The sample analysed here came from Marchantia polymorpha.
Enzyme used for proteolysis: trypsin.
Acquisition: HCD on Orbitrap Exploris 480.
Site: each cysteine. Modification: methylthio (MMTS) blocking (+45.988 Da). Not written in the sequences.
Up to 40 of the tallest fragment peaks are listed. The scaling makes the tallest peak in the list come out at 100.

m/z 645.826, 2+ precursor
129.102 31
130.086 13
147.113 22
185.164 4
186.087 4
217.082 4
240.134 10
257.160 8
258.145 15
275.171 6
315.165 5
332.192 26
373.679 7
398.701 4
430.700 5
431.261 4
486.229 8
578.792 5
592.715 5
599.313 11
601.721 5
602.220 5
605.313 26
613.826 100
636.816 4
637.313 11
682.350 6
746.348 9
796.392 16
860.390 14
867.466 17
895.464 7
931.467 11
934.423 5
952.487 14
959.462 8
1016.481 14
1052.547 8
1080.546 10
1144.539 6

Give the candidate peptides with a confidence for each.
RAEELM[Oxidation]NVGQK
Chance of being right: 99%

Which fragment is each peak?
129.102 = y1-H2O, 130.086 = y1-NH3, 147.113 = y1, 257.160 = y2-H2O, 258.145 = y2-NH3, 275.171 = y2, 315.165 = y3-NH3, 332.192 = y3, 373.679 = b6++, 430.700 = b7++, 431.261 = y4, 486.229 = b4, 599.313 = b5, 613.826 = precursor-CH4SO++, 636.816 = precursor-H2O++, 637.313 = precursor-NH3++, 682.350 = b6-CH4SO, 746.348 = b6, 796.392 = b7-CH4SO, 860.390 = b7, 895.464 = b8-CH4SO, 931.467 = a8, 952.487 = b9-CH4SO, 959.462 = b8, 1016.481 = b9, 1080.546 = b10-CH4SO, 1144.539 = b10

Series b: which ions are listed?
b4, b5, b6, b7, b8, b9 and b10.

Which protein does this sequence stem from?
Eukaryotic translation initiation factor 3 subunit A (Mp_4g02610, A0AAF6B5K3), residues 13 to 23 (shared; other genes: 1).

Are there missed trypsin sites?
1 missed, following R1.

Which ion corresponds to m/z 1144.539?
Ion: b10. m/z: 1144.539. Corresponds to the first 10 residues (RAEELMNVGQ), charge 1+.